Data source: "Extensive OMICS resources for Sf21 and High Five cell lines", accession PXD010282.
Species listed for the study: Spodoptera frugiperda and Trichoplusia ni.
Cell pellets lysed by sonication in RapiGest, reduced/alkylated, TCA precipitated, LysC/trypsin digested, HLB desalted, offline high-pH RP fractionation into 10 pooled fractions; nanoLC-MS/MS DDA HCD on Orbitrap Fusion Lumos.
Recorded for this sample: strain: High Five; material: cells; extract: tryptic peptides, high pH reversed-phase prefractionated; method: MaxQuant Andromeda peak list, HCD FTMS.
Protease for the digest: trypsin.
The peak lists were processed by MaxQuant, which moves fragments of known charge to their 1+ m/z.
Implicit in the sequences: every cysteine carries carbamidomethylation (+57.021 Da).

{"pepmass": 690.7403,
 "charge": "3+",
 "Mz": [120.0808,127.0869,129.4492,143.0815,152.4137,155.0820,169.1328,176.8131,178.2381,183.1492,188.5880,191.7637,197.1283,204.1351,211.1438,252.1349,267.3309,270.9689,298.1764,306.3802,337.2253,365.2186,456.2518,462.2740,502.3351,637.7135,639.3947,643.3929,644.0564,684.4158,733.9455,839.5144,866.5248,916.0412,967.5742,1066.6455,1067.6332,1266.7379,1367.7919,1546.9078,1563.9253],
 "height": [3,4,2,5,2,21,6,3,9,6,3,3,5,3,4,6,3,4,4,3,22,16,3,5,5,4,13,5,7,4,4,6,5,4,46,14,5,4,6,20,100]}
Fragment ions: internal-PG-CO 127.0869, b2 143.0815, internal-PG 155.0820, internal-PV-CO 169.1328, internal-PL-CO 183.1492, internal-PV 197.1283, internal-PL 211.1438, internal-PGP 252.1349, internal-PVT 298.1764, internal-PGPL 365.2186, internal-PGPLP 462.2740, y4 502.3351, y5 639.3947, y12(2+) 684.4158, y13(2+) 733.9455, y7 866.5248, y17(2+) 916.0412, y8 967.5742, y9 1066.6455, y11 1266.7379, y12 1367.7919, y14-NH3 1546.9078, y14 1563.9253
Sequences that fit:
1. AAPGPLPVTSLVTNLHTLLR (0.99)
Mass error: -0.3 ppm | Matched intensity: 77% | Cleavages seen: 11 of 19 | Protein match: Vacuolar protein sorting-associated protein 53 homolog (LOC113499981, A0A7E5W7D9) | Protein positions: 502-521 | Organism: Trichoplusia ni | Measured neutral mass: 2069.199 Da | Residues the ladder does not order: G4-L6, S10-L11, N14-L15, T17-R20